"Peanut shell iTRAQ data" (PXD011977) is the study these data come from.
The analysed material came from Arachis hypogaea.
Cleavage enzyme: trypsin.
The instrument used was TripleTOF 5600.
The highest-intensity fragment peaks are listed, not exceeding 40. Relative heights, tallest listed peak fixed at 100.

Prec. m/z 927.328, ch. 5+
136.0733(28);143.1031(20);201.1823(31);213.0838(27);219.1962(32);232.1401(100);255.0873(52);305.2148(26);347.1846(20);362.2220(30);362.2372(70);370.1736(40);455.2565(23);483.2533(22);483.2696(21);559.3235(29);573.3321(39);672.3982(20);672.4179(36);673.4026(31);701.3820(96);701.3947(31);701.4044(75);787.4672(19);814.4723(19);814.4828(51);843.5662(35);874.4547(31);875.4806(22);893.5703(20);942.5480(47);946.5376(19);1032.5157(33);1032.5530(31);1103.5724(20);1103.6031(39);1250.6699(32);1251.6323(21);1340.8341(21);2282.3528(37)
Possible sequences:
  [iTRAQ8plex]-GPNQIQPSILK[iTRAQ8plex]PDITAPGTNILAAYSLFASASDLLVDGR (prob. 90%)
Calculated monoisotopic mass: 4631.5424 Da; Share of listed intensity explained: 43%; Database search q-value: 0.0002; Species: Arachis hypogaea; Order not fixed by the main ion series: P2-N3, P7-A16, P17-F28, S30-A31, S32-D33, L35-D37, G38-R39
Assigned peaks: y2 (232.1401), b1 (362.2372), b6 (942.5480), internal-PGTN (370.1736), b3 (573.3321), b16 (2282.3528), internal-PSILK[iTRAQ8plex] (843.5662), y10 (1032.5157), b4 (701.3947), y8 (874.4547), y5 (559.3235), Imm-Y (136.0733), whole tag (305.2148), y6 (672.3982), y11 (1103.5724), b5 (814.4723)